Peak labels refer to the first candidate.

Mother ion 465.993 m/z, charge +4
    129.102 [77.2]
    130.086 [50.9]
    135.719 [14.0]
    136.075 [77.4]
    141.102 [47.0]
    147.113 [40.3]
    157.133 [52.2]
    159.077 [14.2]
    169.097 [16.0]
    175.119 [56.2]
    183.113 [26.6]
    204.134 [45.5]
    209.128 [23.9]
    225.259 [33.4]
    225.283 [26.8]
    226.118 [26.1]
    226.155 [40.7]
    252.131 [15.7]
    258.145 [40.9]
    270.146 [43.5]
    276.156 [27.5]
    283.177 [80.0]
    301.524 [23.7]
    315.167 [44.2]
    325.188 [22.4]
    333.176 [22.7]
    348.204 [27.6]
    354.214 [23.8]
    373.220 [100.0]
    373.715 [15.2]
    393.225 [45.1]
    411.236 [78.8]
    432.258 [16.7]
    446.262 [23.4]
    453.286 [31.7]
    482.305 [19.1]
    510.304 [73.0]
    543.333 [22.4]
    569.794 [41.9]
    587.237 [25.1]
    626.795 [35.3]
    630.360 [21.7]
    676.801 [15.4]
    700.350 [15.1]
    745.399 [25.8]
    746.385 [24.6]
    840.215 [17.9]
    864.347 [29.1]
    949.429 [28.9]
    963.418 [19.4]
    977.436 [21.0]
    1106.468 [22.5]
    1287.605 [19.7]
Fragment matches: 147.113 = y1+, 276.156 = y2+, 626.795 = y10++, 283.177 = b2+, 411.236 = b3+, 510.304 = b4+, 129.102 = y1-H2O+, 130.086 = y1-NH3+, 258.145 = y2-H2O+, 393.225 = b3-H2O+, 325.188 = b6-NH3++, 482.305 = a4+, 136.075 = imm(Y)
Proposed sequence: [Carbamidomethyl]-KPQVVGERDEYNIEK
Confidence: leaning, 65%

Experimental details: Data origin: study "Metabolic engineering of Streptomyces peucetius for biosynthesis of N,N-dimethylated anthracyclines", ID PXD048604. The sample was obtained from Streptomyces peucetius subsp. caesius. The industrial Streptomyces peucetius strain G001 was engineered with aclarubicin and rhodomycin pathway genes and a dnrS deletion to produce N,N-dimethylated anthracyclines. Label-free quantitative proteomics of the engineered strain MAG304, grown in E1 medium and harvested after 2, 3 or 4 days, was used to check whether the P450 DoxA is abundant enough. enzyme=trypsin. Peptides were fragmented with HCD and the spectra were recorded on Q Exactive HF.